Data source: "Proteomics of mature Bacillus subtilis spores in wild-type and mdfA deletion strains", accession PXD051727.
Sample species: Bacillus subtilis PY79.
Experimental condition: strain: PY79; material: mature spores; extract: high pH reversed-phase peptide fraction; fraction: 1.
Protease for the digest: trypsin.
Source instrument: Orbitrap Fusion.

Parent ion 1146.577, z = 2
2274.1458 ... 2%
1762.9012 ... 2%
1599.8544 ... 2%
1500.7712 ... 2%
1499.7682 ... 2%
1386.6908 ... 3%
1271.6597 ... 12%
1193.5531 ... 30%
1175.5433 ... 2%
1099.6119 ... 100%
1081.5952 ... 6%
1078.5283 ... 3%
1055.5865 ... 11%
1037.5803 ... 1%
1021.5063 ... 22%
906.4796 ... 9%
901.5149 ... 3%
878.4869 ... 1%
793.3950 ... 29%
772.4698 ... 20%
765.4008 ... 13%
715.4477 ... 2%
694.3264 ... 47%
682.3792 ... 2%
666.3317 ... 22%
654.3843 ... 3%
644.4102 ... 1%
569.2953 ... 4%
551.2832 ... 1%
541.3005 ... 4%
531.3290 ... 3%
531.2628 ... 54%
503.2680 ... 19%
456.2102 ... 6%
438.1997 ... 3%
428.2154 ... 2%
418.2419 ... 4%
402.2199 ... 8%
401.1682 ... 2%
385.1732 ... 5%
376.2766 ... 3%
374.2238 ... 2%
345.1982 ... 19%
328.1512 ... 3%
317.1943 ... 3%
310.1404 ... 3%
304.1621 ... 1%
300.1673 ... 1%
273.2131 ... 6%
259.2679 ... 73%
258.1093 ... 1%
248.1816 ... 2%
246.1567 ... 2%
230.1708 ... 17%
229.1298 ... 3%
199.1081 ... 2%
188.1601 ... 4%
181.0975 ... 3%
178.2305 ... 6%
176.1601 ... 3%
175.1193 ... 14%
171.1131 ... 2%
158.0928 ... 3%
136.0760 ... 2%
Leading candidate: [TMT6plex]-DGEYVLDGDPTEGALLTAAR
Conf.: near certain
Intensity explained: 80%
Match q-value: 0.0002
Source protein: Calcium-transporting ATPase (yloB, O34431)
Taxon: Bacillus subtilis
Fragment assignments: 136.0760 immonium Y | 158.0928 y1-NH3 | 171.1131 PT-CO internal | 175.1193 y1 | 181.0975 PT-H2O internal | 199.1081 PT internal | 229.1298 y2-NH3 | 230.1708 intact tag | 246.1567 y2 | 258.1093 EGA internal | 300.1673 y3-NH3 | 310.1404 PTE-H2O internal | 317.1943 y3 | 328.1512 PTE internal | 345.1982 b1 | 374.2238 a2 | 385.1732 PTEG internal | 401.1682 LDGD internal | 402.2199 b2 | 418.2419 y4 | 456.2102 PTEGA internal | 503.2680 a3 | 531.2628 b3 | 531.3290 y5 | 541.3005 y11-H2O(2+) | 569.2953 PTEGAL internal | 644.4102 y6 | 666.3317 a4 | 694.3264 b4 | 715.4477 y7 | 765.4008 a5 | 772.4698 y8 | 793.3950 b5 | 878.4869 a6 | 901.5149 y9 | 906.4796 b6 | 1021.5063 b7 | 1078.5283 b8 | 1081.5952 y11-H2O | 1099.6119 y11 | 1175.5433 b9-H2O | 1193.5531 b9 | 1271.6597 y13 | 1386.6908 y14 | 1499.7682 y15 | 1500.7712 y15 isotope